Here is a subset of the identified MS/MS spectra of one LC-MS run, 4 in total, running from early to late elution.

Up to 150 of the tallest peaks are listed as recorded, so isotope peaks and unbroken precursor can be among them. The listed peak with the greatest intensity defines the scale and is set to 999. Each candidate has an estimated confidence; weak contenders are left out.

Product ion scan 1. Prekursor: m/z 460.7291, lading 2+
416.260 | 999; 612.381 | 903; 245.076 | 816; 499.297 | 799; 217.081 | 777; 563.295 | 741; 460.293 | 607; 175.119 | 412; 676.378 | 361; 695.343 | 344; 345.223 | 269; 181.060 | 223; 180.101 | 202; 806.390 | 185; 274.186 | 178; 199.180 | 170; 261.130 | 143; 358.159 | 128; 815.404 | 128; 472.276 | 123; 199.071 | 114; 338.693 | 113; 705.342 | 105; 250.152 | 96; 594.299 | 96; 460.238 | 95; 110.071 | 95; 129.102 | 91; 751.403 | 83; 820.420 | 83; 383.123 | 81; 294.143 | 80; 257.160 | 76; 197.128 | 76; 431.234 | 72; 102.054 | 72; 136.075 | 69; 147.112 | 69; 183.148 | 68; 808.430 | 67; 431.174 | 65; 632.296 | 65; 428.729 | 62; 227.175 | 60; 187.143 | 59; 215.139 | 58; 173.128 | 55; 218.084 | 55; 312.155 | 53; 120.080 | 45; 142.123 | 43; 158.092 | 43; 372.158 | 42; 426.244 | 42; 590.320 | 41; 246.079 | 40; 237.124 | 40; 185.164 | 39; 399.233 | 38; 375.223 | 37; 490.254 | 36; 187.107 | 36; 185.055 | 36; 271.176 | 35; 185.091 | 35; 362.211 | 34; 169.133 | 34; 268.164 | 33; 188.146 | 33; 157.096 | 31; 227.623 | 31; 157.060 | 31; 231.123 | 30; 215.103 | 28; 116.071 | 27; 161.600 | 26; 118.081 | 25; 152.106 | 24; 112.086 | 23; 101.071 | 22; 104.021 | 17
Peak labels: 102.054 = imm. E; 112.086 = imm. R-17; 158.092 = y1-17; 175.119 = y1; 217.081 = a2; 218.084 = a2 iso1; 245.076 = b2; 246.079 = b2 iso1; 257.160 = y2-17; 274.186 = y2; 338.693 = y6^2; 345.223 = y3; 358.159 = b3; 399.233 = y4-17; 416.260 = y4; 428.729 = parent-64^2; 499.297 = y5-64; 563.295 = y5; 612.381 = y6-64; 676.378 = y6
Sequences that fit:
1. DELM[+15.9949]AAVR (99%)
Monoisotopic mass: 919.4433 Da; Explained intensity: 58%; Observed mass: 919.444 Da

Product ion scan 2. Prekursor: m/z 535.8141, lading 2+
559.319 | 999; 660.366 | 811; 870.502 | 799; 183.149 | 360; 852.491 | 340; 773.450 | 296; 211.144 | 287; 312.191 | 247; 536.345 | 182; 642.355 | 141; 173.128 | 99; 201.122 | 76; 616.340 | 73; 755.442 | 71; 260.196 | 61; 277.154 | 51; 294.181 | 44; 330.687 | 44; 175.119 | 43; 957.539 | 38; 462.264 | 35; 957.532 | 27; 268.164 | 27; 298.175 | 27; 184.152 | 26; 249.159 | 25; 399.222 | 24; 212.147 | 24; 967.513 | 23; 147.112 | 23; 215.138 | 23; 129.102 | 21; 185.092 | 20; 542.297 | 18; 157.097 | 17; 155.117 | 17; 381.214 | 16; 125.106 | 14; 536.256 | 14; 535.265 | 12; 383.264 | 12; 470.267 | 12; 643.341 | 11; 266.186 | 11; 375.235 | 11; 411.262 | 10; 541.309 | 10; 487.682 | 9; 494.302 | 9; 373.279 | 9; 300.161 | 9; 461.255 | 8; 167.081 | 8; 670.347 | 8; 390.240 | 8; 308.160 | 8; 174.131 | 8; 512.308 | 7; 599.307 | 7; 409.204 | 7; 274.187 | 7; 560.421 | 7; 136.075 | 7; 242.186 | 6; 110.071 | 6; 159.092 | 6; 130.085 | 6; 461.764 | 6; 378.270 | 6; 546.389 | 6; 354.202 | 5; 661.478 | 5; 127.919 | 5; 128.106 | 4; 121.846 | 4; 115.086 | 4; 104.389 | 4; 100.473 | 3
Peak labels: 157.097 = int(SP-28); 167.081 = int(SP-18); 173.128 = a2; 174.131 = a2 iso1; 175.119 = y1; 183.149 = int(PL-28); 184.152 = int(PL-28) iso1; 185.092 = int(SP); 201.122 = b2; 211.144 = int(PL); 212.147 = int(PL) iso1; 215.138 = int(LT); 274.187 = y2; 294.181 = int(PLT-18); 298.175 = b3; 312.191 = int(PLT); 330.687 = y6^2; 375.235 = y3; 383.264 = a4; 399.222 = int(SPLT); 411.262 = b4; 462.264 = y4; 470.267 = y9-18^2; 512.308 = b5; 541.309 = y5-18; 542.297 = y5-17; 559.319 = y5; 642.355 = y6-18; 643.341 = y6-17; 660.366 = y6; 755.442 = y7-18; 773.450 = y7; 852.491 = y8-18; 870.502 = y8; 957.539 = y9
Sequences that fit:
1. LSPLTPSTVR (99%)
Monoisotopic mass: 1069.6132 Da; Explained intensity: 87%; Observed mass: 1069.614 Da

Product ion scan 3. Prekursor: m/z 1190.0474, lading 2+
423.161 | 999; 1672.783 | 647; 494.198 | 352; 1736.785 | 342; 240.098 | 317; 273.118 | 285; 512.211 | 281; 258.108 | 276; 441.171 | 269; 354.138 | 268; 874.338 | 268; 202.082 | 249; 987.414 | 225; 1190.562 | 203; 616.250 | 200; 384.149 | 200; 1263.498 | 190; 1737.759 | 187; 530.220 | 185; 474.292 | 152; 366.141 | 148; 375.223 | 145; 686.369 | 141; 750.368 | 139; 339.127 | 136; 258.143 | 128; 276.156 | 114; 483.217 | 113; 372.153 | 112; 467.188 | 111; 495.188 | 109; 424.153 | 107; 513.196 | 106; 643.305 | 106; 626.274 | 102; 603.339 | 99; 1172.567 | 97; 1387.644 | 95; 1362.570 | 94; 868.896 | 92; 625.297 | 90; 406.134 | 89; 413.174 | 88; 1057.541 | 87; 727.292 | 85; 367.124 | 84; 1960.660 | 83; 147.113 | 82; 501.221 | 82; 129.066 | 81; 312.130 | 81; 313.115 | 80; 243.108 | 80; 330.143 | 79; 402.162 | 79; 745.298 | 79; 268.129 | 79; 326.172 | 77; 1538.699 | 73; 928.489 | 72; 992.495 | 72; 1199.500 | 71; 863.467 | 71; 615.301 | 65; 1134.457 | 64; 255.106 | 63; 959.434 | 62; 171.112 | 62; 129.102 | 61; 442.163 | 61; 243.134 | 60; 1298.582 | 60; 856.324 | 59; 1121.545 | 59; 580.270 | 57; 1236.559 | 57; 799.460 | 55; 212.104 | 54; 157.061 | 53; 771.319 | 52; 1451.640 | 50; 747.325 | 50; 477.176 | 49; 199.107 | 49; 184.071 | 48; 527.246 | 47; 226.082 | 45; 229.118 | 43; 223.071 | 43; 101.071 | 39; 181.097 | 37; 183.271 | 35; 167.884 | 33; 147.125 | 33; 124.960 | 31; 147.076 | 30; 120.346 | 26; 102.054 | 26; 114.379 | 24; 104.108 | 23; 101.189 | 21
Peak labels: 101.071 = imm. Q; 102.054 = a1; 129.102 = y1-18; 147.113 = y1; 240.098 = b2-18; 258.108 = b2; 258.143 = y2-18; 273.118 = int(NSA); 276.156 = y2; 312.130 = int(QNS-18); 330.143 = int(QNS); 354.138 = b3-18; 372.153 = b3; 375.223 = y3; 441.171 = b4-18; 442.163 = b4-17; 474.292 = y4; 512.211 = b5-18; 513.196 = b5-17; 530.220 = b5; 603.339 = y5; 625.297 = b6-18; 626.274 = b6-17; 643.305 = b6; 686.369 = y6-64; 750.368 = y6; 799.460 = y7-64; 863.467 = y7; 868.896 = y15^2; 992.495 = y8; 1057.541 = y9-64; 1121.545 = y9; 1172.567 = y10-64; 1236.559 = y10; 1451.640 = y12; 1538.699 = y13; 1672.783 = y15-64; 1736.785 = y15
Sequences that fit:
1. EQNSALPTSSQDEELM[+15.9949]EVVEK (99%)
Monoisotopic mass: 2378.0795 Da; Explained intensity: 45%; Observed mass: 2378.080 Da

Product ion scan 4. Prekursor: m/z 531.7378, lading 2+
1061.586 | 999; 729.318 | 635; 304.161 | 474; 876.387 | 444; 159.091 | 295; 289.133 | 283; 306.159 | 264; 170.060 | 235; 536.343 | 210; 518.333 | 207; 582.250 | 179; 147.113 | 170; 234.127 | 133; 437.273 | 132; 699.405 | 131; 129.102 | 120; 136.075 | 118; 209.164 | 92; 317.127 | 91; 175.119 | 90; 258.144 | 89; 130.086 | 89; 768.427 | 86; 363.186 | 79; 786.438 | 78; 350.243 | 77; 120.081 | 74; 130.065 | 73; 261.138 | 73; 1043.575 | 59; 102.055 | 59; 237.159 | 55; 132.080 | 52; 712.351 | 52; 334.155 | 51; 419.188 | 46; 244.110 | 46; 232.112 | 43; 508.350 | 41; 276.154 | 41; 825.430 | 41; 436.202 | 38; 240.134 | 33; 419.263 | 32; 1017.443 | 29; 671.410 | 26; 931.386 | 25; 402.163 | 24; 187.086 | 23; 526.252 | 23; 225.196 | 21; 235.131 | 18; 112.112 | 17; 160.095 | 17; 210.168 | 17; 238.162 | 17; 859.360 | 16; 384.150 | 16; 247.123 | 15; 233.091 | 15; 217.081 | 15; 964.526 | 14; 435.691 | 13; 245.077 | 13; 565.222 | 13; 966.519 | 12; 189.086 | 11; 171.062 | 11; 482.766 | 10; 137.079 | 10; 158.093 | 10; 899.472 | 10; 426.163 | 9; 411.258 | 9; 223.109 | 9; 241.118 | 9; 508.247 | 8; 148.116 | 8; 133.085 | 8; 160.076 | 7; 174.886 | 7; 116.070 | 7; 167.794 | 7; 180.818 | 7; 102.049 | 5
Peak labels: 102.055 = imm. E; 120.081 = imm. F; 136.075 = imm. Y; 137.079 = imm. Y iso1; 158.093 = y1-17; 159.091 = imm. W; 160.095 = imm. W iso1; 175.119 = y1; 304.161 = y2; 306.159 = a2; 334.155 = b2; 402.163 = y3-17; 419.188 = y3; 426.163 = int(FYD); 565.222 = y4-17; 582.250 = y4; 729.318 = y5; 859.360 = y6-17; 876.387 = y6
Sequences that fit:
1. WFFYDER (99%)
Monoisotopic mass: 1061.4607 Da; Explained intensity: 39%; Observed mass: 1061.461 Da

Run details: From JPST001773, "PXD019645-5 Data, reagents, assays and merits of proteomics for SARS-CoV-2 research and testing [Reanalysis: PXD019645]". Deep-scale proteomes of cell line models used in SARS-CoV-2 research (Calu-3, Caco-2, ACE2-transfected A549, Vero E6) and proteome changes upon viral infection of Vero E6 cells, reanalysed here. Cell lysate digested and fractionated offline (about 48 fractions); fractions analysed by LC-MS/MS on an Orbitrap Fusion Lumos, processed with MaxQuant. Enzyme: trypsin. Run on Orbitrap Fusion Lumos.